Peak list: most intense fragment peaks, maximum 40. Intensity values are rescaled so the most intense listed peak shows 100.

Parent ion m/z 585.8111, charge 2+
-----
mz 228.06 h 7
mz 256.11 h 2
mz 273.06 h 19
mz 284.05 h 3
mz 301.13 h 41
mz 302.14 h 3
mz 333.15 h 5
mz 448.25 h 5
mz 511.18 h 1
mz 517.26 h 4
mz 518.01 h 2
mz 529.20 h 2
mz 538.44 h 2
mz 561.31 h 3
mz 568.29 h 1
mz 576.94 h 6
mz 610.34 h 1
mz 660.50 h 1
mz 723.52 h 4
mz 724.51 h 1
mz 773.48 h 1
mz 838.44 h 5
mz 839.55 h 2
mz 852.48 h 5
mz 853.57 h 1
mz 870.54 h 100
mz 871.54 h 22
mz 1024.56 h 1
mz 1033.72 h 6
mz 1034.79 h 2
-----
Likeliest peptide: HYPLVIN(deam)GEK - 0.99
Modifications: deamidation on N7 | Calculated mass: 1169.6081 Da | Precursor error: -0.4 ppm | Intensity explained: 91% | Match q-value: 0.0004 | From protein: 1-pyrroline-5-carboxylate dehydrogenase (rocA, P39634) | Protein's organism: Bacillus subtilis
Fragment assignments:
-----
mz 228.06 h 7 ann ?
mz 256.11 h 2 ann ?
mz 273.06 h 19 ann a2
mz 284.05 h 3 ann b2-NH3
mz 301.13 h 41 ann b2
mz 302.14 h 3 ann ?
mz 333.15 h 5 ann y3
mz 448.25 h 5 ann y4
mz 511.18 h 1 ann ?
mz 517.26 h 4 ann y9^2
mz 518.01 h 2 ann ?
mz 529.20 h 2 ann ?
mz 538.44 h 2 ann ?
mz 561.31 h 3 ann y5
mz 568.29 h 1 ann ?
mz 576.94 h 6 ann prec-H2O^2
mz 610.34 h 1 ann b5
mz 660.50 h 1 ann ?
mz 723.52 h 4 ann b6
mz 724.51 h 1 ann b6 M+1
mz 773.48 h 1 ann ?
mz 838.44 h 5 ann b7
mz 839.55 h 2 ann b7 M+1
mz 852.48 h 5 ann y8-H2O
mz 853.57 h 1 ann ?
mz 870.54 h 100 ann y8
mz 871.54 h 22 ann y8 M+1
mz 1024.56 h 1 ann b9
mz 1033.72 h 6 ann y9
mz 1034.79 h 2 ann y9 M+1
-----

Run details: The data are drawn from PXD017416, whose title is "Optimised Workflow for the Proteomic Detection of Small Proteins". Organism: Bacillus subtilis subsp. subtilis str. 168. Recorded for this sample: strain: 168 trp+; material: cells; extract: trypsin digest; method: LTQ Orbitrap Elite, CID. The enzyme used for digestion was trypsin. Fragmented by CID. Fragments were measured at unit resolution, so match them within 0.5 m/z.